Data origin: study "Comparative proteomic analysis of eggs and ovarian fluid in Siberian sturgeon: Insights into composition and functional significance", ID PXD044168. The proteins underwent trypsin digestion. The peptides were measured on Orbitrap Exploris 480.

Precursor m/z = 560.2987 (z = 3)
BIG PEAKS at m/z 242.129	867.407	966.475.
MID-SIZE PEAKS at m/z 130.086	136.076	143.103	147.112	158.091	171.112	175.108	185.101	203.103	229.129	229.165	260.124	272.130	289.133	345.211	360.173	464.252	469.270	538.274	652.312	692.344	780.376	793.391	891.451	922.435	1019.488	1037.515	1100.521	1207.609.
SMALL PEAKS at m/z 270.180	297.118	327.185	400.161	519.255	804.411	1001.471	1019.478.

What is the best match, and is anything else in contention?
- TTGLVGLAVSQNPHER (confidence 99%)

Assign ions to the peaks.
867.407 [y(7)] | 966.475 [y(8)] | 538.274 [y(4)] | 1037.515 [y(9)] | 175.108 [a(2)] | 158.091 [y(1)-17] | 652.312 [y(5)] | 203.103 [b(2)] | 171.112 [int GL] | 1207.609 [y(11)] | 780.376 [y(6)] | 260.124 [b(3)] | 270.180 [int GLV] | 519.255 [y(9)^2+]

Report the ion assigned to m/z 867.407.
Identity of m/z 867.407: y(7) - the last 7 residues (SQNPHER), charge 1+.

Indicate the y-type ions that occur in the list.
y4, y5, y6, y7, y8, y9 and y11.